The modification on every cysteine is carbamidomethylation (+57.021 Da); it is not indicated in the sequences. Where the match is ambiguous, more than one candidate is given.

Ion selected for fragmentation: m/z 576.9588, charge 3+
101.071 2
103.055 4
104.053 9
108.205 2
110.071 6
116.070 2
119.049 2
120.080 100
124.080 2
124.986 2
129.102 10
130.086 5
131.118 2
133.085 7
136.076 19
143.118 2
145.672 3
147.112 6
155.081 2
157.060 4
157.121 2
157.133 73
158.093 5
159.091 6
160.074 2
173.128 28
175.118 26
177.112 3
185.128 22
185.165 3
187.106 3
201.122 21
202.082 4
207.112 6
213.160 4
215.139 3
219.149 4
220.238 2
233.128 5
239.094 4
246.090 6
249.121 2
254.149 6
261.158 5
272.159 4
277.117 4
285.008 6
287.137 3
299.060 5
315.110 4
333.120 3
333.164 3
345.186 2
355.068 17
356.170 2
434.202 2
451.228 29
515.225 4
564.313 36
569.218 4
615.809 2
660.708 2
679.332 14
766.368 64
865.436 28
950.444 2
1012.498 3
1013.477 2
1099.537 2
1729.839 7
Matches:
1. AISIMNSFVSDIFER 99%
PTMs: none
Calculated monoisotopic mass: 1727.8553 Da
Explained intensity: 73%
Neutral mass: 1727.855 Da
Residues the ladder does not order: A1-I2, I4-N6, F13-E14
What each peak is:
104.053: imm. M
120.080: imm. F
157.133: a(2)
158.093: y(1)-NH3
173.128: int. IS-CO
175.118: y(1)
185.128: b(2)
187.106: int. VS
201.122: int. IS
202.082: int. NS
246.090: int. MN
249.121: int. FE-CO
254.149: b(3)-H2O
261.158: int. IF
272.159: b(3)
277.117: int. FE
287.137: y(2)-NH3
315.110: int. MNS-H2O
333.120: int. MNS
434.202: y(3)-NH3
451.228: y(3)
564.313: y(4)
679.332: y(5)
766.368: y(6)
865.436: y(7)
1012.498: y(8)
1099.537: y(9)

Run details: Enzymatic digestion was performed using trypsin. The instrument was Q Exactive. Where isotope peaks gave a fragment's charge, it was converted to its singly charged m/z.